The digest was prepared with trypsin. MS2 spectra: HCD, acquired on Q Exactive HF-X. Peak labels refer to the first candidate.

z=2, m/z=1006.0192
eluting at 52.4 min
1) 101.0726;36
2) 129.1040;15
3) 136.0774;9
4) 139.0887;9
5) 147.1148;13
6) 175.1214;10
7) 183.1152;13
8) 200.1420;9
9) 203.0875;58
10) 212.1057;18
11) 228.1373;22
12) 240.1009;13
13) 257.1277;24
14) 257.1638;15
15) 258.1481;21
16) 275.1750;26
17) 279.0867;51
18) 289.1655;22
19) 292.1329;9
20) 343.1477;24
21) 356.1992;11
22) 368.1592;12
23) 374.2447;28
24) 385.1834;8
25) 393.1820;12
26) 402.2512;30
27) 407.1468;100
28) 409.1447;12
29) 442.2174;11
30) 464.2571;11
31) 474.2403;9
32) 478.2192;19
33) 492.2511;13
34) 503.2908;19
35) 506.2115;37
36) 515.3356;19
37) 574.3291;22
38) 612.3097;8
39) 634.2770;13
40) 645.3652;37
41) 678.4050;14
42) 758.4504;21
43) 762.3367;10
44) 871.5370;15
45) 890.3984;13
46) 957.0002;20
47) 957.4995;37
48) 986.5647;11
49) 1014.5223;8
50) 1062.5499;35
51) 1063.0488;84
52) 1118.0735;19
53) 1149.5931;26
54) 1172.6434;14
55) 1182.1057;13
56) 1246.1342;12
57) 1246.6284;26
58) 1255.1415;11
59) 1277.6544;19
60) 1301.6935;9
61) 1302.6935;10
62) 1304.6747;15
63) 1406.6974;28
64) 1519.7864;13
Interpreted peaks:
101.07,imm. Q
402.25,y(3)
1406.70,y(11)
1149.59,y(9)
289.17,y(2)
1277.65,y(10)
515.34,y(4)
678.41,y(5)
1519.79,y(12)
183.12,b(2)-H2O
492.25,b(5)
464.26,a(5)
175.12,y(1)
474.24,b(5)-H2O
136.08,imm. Y
First choice: VTAGYIEQGNNWYIINR
ID confidence: almost certain
Alternative assignments: none
Modified residues: none | Elemental formula: C91H135N25O27 | Calculated monoisotopic mass: 2009.9959 Da | Mass error: +13.9 ppm | Explained intensity: 21% | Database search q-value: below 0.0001 | Species: Leuconostoc gelidum | Neutral mass: 2010.024 Da | Order taken from the database: V1-Y5, G9-W12